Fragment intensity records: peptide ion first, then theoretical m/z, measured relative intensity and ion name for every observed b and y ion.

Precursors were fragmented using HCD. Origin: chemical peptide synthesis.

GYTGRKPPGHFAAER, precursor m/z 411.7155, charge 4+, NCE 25
[175.119,2] y1+, [221.092,5] b2+, [263.133,1] y7+++, [297.156,4] y5++, [304.162,1] y2+, [322.140,1] b3+, [327.835,6] y9+++, [351.186,2] b10+++,
[365.685,2] y6++, [375.199,10] y3+, [380.709,2] b7++, [400.209,3] b11+++, [423.888,1] b12+++, [441.574,11] y12+++, [442.722,8] y8++, [446.236,12] y4+,
[447.567,1] b13+++, [457.746,1] b9++, [475.257,100] y13+++, [490.581,1] b14+++, [491.249,9] y9++, [526.275,20] b10++, [529.611,3] y14+++, [535.262,1] b5+,
[555.296,1] y10++, [593.304,5] y5+, [599.809,1] b11++, [635.328,1] b12++, [663.357,3] b6+, [670.847,1] b13++, [787.385,1] y7+, [884.437,1] y8+,
[914.484,1] b9+

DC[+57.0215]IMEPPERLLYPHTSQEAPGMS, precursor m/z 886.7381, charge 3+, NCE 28
[106.050,3] y1+, [237.090,18] y2+, [276.065,70] b2+, [294.112,6] y3+, [389.149,41] b3+, [391.165,100] y4+, [462.202,11] y5+, [520.189,11] b4+,
[649.232,9] b5+, [759.360,4] b12++, [876.416,9] b14++, [908.438,3] y16++, [926.940,7] b15++, [1005.491,30] y18++, [1034.485,5] b17++, [1070.012,4] y19++,
[1099.006,22] b18++, [1134.525,38] b19++, [1135.533,34] y20++, [1141.494,13] y11+, [1192.075,5] y21++, [1211.562,21] b21++, [1241.565,4] b10+, [1354.649,7] b11+,
[1517.713,23] b12+, [1751.824,3] b14+

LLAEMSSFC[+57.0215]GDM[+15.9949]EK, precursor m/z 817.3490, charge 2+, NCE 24
[147.113,6] y1+, [227.175,63] b2+, [276.155,5] y2+, [298.213,31] b3+, [423.191,11] y3+, [427.255,32] b4+, [495.189,2] y8++, [538.218,4] y4+,
[558.296,15] b5+, [595.239,25] y5+, [604.225,11] y10++, [645.328,6] b6+, [668.746,6] y11++, [704.265,20] y12++, [755.270,34] y6+, [760.807,9] y13++,
[879.428,3] b8+, [902.338,36] y7+, [989.370,52] y8+, [1039.459,4] b9+, [1076.402,100] y9+, [1207.443,57] y10+, [1211.507,3] b11+, [1336.485,29] y11+,
[1407.522,58] y12+, [1520.607,4] y13+

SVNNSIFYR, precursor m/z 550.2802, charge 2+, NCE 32
[175.119,82] y1+, [187.108,30] b2+, [301.151,8] b3+, [338.182,21] y2+, [415.194,10] b4+, [485.251,53] y3+, [598.335,37] y4+, [685.367,51] y5+,
[799.410,38] y6+, [913.453,100] y7+

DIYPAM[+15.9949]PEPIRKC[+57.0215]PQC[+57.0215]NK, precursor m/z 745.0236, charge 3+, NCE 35
[147.113,17] y1+, [229.118,53] b2+, [261.156,12] y2+, [392.182,5] b3+, [421.186,18] y3+, [646.298,24] y5+, [650.834,27] y10++, [715.356,4] y11++,
[763.882,100] y12++, [837.400,21] y13++, [872.918,19] y14++, [921.445,35] y15++, [934.423,3] y7+, [1002.976,6] y16++, [1300.661,7] y10+, [1526.757,5] y12+

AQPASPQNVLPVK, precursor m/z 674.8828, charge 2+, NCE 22
[147.113,2] y1+, [200.103,22] b2+, [343.234,5] y3+, [368.193,2] b4+, [447.774,1] y8++, [455.225,3] b5+, [456.318,1] y4+, [491.290,1] y9++,
[575.335,100] y11++, [639.364,1] y12++, [794.379,1] b8+, [893.448,1] b9+, [894.541,6] y8+, [981.573,4] y9+, [1006.532,2] b10+, [1149.663,23] y11+

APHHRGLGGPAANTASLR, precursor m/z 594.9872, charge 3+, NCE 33
[169.097,9] b2+, [175.119,11] y1+, [288.203,1] y2+, [306.156,9] b3+, [328.672,1] b6++, [375.235,6] y3+, [385.214,2] b7++, [413.725,1] b8++,
[442.236,30] b9++, [446.272,14] y4+, [450.749,11] y9++, [490.762,12] b10++, [526.281,14] b11++, [547.320,18] y5+, [561.799,6] b12++, [618.821,3] b13++,
[661.363,35] y6+, [669.345,1] b14++, [670.873,18] y14++, [732.400,30] y7+, [739.403,100] y15++, [803.437,18] y8+, [807.932,74] y16++, [826.443,2] b8+,
[856.459,6] y17++, [883.465,11] b9+, [900.490,8] y9+, [957.511,5] y10+, [1014.533,7] y11+, [1051.554,1] b11+, [1184.638,5] y13+

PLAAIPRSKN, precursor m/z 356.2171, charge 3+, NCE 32
[133.061,15] y1+, [211.144,14] b2+, [261.156,3] y2+, [282.181,13] b3+, [301.174,13] y5++, [348.188,2] y3+, [353.218,8] b4+, [357.716,3] y6++,
[393.235,3] y7++, [504.289,3] y4+, [601.342,100] y5+, [714.426,15] y6+, [785.463,28] y7+, [856.500,18] y8+

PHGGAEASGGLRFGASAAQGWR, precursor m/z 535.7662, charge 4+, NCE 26
[175.119,10] y1+, [235.119,8] b2+, [273.643,8] y4++, [275.124,7] b6++, [309.161,17] y5++, [310.643,14] b7++, [354.159,10] b8++, [361.198,5] y2+,
[388.196,6] y7++, [411.180,3] b10++, [418.220,78] y3+, [420.199,5] b5+, [484.904,4] b16+++, [531.274,16] y16+++, [545.773,3] b12++, [546.278,73] y4+,
[549.242,22] b6+, [617.315,41] y5+, [620.279,36] b7+, [647.818,6] b14++, [660.352,5] y12++, [683.337,27] b15++, [688.353,11] y6+, [688.863,22] y13++,
[707.311,4] b8+, [717.373,66] y14++, [726.853,43] b16++, [760.889,41] y15++, [762.371,100] b17++, [775.385,8] y7+, [796.408,8] y16++, [797.890,20] b18++,
[821.354,3] b10+

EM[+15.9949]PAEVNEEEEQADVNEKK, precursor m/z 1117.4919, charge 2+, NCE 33
[147.113,1] y1+, [275.208,12] y2+, [277.085,31] b2+, [404.250,2] y3+, [445.175,9] b4+, [518.293,18] y4+, [574.218,13] b5+, [617.362,20] y5+,
[673.286,6] b6+, [732.389,12] y6+, [803.426,17] y7+, [830.887,3] y14++, [895.408,6] y15++, [930.927,2] y16++, [931.484,12] y8+, [979.453,100] y17++,
[1052.971,3] y18++, [1060.527,16] y9+, [1189.570,17] y10+, [1318.612,15] y11+, [1447.655,9] y12+, [1561.698,20] y13+, [1660.766,10] y14+, [1789.809,2] y15+

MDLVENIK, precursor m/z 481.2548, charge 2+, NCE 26
[147.113,5] y1+, [247.075,73] b2+, [260.197,3] y2+, [301.679,1] y5++, [358.221,7] y6++, [360.159,25] b3+, [374.240,9] y3+, [459.227,2] b4+,
[503.282,47] y4+, [588.270,1] b5+, [602.351,62] y5+, [702.313,1] b6+, [715.435,92] y6+, [815.397,1] b7+, [830.462,100] y7+

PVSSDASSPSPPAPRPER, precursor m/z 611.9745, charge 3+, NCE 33
[175.119,8] y1+, [197.128,24] b2+, [284.160,8] b3+, [327.688,1] y5++, [371.193,2] b4+, [401.214,2] y3+, [411.733,1] y7++, [460.259,8] y8++,
[486.219,5] b5+, [503.775,1] y9++, [552.301,20] y10++, [557.257,1] b6+, [595.817,14] y11++, [639.333,24] y12++, [644.289,1] b7+, [654.368,1] y5+,
[674.852,39] y13++, [717.355,1] b15++, [731.321,1] b8+, [732.365,12] y14++, [775.882,16] y15++, [819.398,100] y16++, [822.458,1] y7+, [868.932,17] y17++,
[919.511,1] y8+, [1103.596,2] y10+, [1463.724,1] y14+

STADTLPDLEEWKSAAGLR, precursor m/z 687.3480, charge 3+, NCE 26
[175.119,1] y1+, [189.087,11] b2+, [260.124,1] b3+, [345.224,1] y3+, [351.716,1] y7++, [375.151,5] b4+, [416.262,1] y4+, [444.756,1] y8++,
[476.199,4] b5+, [487.299,1] y5+, [509.277,1] y9++, [573.799,1] y10++, [574.331,3] y6+, [589.283,4] b6+, [630.341,5] y11++, [687.854,3] y12++,
[702.426,2] y7+, [736.381,100] y13++, [792.923,20] y14++, [843.446,19] y15++, [886.921,1] b17++, [888.505,2] y8+, [900.960,25] y16++, [914.447,1] b9+,
[936.479,40] y17++, [987.002,1] y18++, [1017.548,2] y9+, [1146.590,1] y10+, [1259.674,1] y11+, [1374.701,1] y12+, [1471.754,4] y13+